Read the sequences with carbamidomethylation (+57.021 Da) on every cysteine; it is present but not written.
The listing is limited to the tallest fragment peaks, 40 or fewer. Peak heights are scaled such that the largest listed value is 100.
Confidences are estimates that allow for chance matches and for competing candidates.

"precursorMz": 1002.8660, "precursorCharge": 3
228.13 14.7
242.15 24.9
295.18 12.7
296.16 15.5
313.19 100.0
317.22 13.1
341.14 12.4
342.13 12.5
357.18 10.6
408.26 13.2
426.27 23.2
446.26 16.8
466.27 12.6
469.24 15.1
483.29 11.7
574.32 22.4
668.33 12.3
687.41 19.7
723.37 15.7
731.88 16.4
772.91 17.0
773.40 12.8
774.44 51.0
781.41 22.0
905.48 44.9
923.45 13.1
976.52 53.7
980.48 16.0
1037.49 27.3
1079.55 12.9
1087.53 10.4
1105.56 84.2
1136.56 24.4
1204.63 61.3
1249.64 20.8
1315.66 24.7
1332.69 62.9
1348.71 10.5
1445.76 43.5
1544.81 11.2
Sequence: QALLGPDAKPDELNVIQVEAMSLQEAVK
ID confidence: 0.99
Theoretical neutral mass: 3005.5743 Da
Mass error: +0.6 ppm
Share of listed intensity explained: 81%
Backbone bonds with an ion: 16 of 27
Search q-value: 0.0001
Residues the ladder does not order: Q1-L3, P6-L13, A26-K28
Matched peaks: 317.22 -> y3; 446.26 -> y4; 574.32 -> y5; 687.41 -> y6; 774.44 -> y7; 905.48 -> y8; 976.52 -> y9; 1105.56 -> y10; 1204.63 -> y11; 1332.69 -> y12; 1445.76 -> y13; 313.19 -> b3; 426.27 -> b4; 483.29 -> b5; 1348.71 -> b13; 731.88 -> b14++; 781.41 -> b15++; 1315.66 -> y12-NH3; 295.18 -> b3-H2O; 296.16 -> b3-NH3; 408.26 -> b4-H2O; 466.27 -> b5-NH3; 228.13 -> internal LN; 242.15 -> internal IQ; 341.14 -> internal GPDA; 342.13 -> internal PDE; 357.18 -> internal ELN; 668.33 -> internal PDELNV

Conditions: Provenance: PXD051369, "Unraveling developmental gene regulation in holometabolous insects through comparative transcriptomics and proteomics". The sample was taken from Bombyx mori. Protease for the digest: trypsin. The spectra come from Orbitrap Exploris 480, and fragmentation was by HCD.